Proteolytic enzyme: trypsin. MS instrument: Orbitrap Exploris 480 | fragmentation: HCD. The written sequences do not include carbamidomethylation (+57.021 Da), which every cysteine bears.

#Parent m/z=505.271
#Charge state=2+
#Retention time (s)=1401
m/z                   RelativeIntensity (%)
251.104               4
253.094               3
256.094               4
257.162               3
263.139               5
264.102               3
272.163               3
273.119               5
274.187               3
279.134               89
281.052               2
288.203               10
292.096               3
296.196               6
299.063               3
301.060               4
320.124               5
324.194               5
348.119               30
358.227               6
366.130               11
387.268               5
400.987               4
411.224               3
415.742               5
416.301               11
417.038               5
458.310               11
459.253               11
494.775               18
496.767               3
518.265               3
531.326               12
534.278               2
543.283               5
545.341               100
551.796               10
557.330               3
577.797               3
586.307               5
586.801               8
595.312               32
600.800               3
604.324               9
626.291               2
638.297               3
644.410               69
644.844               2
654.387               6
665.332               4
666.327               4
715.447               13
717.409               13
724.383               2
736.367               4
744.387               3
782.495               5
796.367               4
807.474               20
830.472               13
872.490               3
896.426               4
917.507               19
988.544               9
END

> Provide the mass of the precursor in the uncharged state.
Applying (m/z − 1.00728) × 2 yields 1008.527 Da.

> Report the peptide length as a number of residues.
Its length is 9 residues.

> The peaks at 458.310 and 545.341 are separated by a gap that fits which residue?
A gap of 87.031 fits serine (S), residue mass 87.032.

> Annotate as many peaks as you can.
257.162 = y2-NH3 | 272.163 = int SAL | 274.187 = y2 | 348.119 = b3-H2O | 366.130 = b3 | 387.268 = y3 | 458.310 = y4 | 545.341 = y5 | 644.410 = y6 | 807.474 = y7

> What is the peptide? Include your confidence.
DSYVSALVR
Confidence in the match: 0.99
Other possibilities: -

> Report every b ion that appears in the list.
b3.

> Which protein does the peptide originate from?
PBS lyase HEAT-like repeat protein (MXAN_1397, Q1DCG9), residues 323 to 331.

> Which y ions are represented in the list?
y2, y3, y4, y5, y6 and y7.

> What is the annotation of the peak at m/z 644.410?
m/z 644.410 is due to y6, that is, the last 6 residues (VSALVR), charge 1+.